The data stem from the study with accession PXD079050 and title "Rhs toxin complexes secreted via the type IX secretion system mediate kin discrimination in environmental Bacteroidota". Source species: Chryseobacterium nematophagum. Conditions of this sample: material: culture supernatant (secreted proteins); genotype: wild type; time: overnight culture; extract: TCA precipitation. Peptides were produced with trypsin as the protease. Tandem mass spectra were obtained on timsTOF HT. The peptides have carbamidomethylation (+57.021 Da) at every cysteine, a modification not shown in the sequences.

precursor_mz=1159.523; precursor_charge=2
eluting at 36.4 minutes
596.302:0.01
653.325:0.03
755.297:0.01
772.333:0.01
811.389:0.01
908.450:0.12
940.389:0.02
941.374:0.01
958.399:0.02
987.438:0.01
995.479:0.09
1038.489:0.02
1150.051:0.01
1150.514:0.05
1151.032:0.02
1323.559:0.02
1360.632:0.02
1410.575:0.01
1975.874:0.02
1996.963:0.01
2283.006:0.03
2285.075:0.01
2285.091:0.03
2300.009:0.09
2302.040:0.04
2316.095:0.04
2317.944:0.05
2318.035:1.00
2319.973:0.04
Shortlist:
1. ENVGSGNNWTTYSPGTGSFNTK	0.90
PTMs: none; Chemical formula: C99H144N28O37; Explained intensity: 78%; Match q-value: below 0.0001; Protein: Fibronectin type III domain-containing protein (D1632_13490, A0A3M7L8R7); Residues: 417-438; Neutral mass: 2317.031 Da; Stretches of unproven order: E1-V3, G4-W9, T10-Y12, G15-T16, S18-K22
Peaks accounted for:
596.30,y5
653.33,y6
811.39,y8
908.45,y9
995.48,y10
1360.63,y13
1975.87,y19
958.40,b9
1323.56,b12
1410.58,b13
755.30,b8-NH3
940.39,b9-H2O
941.37,b9-NH3
1150.51,precursor-H2O^2
2318.04,precursor